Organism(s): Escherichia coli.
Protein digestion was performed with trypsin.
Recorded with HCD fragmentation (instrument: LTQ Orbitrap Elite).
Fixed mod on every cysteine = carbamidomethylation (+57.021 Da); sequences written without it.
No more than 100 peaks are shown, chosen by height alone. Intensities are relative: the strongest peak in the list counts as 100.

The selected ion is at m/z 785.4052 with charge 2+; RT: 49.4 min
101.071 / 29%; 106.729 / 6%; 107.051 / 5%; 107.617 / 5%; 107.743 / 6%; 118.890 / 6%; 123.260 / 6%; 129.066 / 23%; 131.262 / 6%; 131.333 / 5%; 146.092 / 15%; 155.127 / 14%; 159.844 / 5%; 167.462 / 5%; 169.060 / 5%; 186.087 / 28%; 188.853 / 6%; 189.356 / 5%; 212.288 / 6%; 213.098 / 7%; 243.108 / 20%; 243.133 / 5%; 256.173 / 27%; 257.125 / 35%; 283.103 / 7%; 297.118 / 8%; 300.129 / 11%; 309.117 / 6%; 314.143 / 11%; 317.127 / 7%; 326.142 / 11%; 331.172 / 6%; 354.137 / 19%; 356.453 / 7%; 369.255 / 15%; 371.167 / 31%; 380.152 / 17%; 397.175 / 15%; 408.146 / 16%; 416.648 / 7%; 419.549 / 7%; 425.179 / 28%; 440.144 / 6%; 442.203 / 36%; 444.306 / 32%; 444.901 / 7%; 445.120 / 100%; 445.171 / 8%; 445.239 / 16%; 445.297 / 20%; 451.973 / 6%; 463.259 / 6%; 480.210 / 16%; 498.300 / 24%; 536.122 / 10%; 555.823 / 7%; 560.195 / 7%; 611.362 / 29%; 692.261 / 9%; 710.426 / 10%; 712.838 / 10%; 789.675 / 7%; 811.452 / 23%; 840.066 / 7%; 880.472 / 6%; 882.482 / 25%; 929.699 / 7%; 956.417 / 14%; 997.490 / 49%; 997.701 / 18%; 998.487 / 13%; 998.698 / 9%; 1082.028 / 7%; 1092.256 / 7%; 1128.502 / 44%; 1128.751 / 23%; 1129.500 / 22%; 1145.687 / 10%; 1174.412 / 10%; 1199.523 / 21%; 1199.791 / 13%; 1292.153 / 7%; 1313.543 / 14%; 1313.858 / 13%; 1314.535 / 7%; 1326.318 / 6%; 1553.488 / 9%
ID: AGQNAMDATVLEITK(+8.01)
Confidence in the match: 99%
Other possibilities: nothing close
Mods: a heavy SILAC label on K15 | Calculated monoisotopic mass: 1568.7960 Da | Error: -0.1 ppm | Matched intensity: 25% | Bond coverage: 8 of 14 | From protein: RNA chaperone ProQ (proQ, Q8XCM4) | Order not shown by the fragments: A1-G2, M6-L11
Ion assignments: y1 (155.127), y2 (256.173), y3 (369.255), y4 (498.300), b2 (129.066), b3 (257.125), b4 (371.167), b5 (442.203), b4-NH3 (354.137), b5-NH3 (425.179), a2 (101.071), int. GQN (300.129), int. QNA (314.143), int. NAM (317.127)